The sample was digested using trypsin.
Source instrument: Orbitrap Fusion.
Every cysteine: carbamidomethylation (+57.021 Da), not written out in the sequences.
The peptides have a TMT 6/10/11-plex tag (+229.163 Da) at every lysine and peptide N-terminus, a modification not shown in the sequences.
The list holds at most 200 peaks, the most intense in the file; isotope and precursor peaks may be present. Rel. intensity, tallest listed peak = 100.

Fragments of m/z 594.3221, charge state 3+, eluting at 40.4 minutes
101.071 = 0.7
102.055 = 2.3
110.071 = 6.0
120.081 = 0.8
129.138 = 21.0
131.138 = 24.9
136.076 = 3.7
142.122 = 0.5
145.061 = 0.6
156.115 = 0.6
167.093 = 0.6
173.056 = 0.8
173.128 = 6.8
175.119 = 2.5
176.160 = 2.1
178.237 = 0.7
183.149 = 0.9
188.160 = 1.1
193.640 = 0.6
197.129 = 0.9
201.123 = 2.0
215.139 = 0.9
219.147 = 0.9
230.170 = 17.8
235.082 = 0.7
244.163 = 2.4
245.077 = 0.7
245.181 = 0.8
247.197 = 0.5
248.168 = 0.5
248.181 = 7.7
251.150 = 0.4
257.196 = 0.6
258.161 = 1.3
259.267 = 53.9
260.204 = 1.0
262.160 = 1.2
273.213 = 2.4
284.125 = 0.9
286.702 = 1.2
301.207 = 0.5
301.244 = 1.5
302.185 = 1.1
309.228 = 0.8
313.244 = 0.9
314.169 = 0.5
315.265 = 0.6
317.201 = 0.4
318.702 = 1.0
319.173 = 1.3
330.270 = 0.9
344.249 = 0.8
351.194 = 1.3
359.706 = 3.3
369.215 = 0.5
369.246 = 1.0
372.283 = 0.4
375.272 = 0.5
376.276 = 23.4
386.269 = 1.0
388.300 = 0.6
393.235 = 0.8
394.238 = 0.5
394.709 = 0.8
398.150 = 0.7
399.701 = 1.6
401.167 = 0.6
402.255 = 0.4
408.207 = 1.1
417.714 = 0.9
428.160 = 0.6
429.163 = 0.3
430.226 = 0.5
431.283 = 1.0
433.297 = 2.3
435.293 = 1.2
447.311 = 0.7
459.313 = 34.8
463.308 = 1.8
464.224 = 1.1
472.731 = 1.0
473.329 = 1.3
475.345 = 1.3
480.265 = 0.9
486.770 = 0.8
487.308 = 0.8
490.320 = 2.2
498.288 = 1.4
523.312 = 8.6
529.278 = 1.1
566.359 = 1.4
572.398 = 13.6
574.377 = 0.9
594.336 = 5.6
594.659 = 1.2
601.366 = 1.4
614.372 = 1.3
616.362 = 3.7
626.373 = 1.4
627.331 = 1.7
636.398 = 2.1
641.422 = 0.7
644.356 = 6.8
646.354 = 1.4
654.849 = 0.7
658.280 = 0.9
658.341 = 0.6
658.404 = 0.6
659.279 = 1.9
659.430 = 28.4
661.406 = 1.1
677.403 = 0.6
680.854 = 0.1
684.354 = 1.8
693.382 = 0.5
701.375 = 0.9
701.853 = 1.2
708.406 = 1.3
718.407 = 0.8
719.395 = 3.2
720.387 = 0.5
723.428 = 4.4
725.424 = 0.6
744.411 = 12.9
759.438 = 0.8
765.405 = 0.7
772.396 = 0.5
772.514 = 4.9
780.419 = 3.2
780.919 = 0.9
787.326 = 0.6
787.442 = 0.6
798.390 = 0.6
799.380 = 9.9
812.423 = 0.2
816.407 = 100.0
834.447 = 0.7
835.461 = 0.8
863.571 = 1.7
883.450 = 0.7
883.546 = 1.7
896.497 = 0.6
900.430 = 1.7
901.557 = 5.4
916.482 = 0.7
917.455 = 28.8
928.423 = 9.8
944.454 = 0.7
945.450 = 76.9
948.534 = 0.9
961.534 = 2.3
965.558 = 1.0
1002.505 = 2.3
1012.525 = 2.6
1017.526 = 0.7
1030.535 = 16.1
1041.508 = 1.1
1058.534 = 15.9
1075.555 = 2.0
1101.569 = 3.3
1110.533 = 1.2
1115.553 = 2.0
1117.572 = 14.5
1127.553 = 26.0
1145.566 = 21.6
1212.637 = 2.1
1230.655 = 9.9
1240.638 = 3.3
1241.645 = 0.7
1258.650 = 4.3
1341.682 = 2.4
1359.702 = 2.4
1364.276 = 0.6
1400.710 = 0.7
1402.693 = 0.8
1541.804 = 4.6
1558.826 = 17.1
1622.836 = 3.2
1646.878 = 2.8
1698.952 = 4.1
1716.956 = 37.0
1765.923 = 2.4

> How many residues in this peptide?
Its length is 11 residues.

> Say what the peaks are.
376.28,y1 +K
523.31,y2 +M[Oxidation]
262.16,y2^2
636.40,y3 +L
318.70,y3^2
723.43,y4 +S
965.56,y6 +EI
386.27,b1 +R
193.64,b1^2
258.16,b2^2 +E
644.36,b3 +E
701.38,b4 +G
351.19,b4^2
816.41,b5 +D
945.45,b6 +E
1058.53,b7 +I
1145.57,b8 +S
1258.65,b9 +L
459.31,y2-CH4SO
572.40,y3-CH4SO
286.70,y3-CH4SO^2
659.43,y4-CH4SO
772.51,y5-CH4SO
901.56,y6-CH4SO
948.53,y6-NH3
498.29,b2-NH3
627.33,b3-NH3
314.17,b3-NH3^2
684.35,b4-NH3
798.39,b5-H2O
799.38,b5-NH3
399.70,b5-H2O^2
928.42,b6-NH3
464.22,b6-H2O^2
1041.51,b7-NH3
1127.55,b8-H2O
1240.64,b9-H2O
1341.68,b10-CH4SO
616.36,a3
917.46,a6
1030.54,a7
1117.57,a8
1230.66,a9
145.06,int GD-CO
173.06,int GD
173.13,int IS-CO
201.12,int IS
245.08,int DE
102.06,Imm-E
230.17,cleaved tag
129.14,reporter
131.14,reporter
1241.65,b9-H2O+i

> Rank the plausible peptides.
{"REEGDEISLM[Oxidation]K": 0.99}

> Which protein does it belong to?
Vegetative protein 296 (sufC, P80866), residues 111 to 121.

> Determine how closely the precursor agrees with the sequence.
Compared with the calculated m/z (594.3220), the error amounts to +0.1 ppm.

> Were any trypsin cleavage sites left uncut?
Missed after R1; count 1.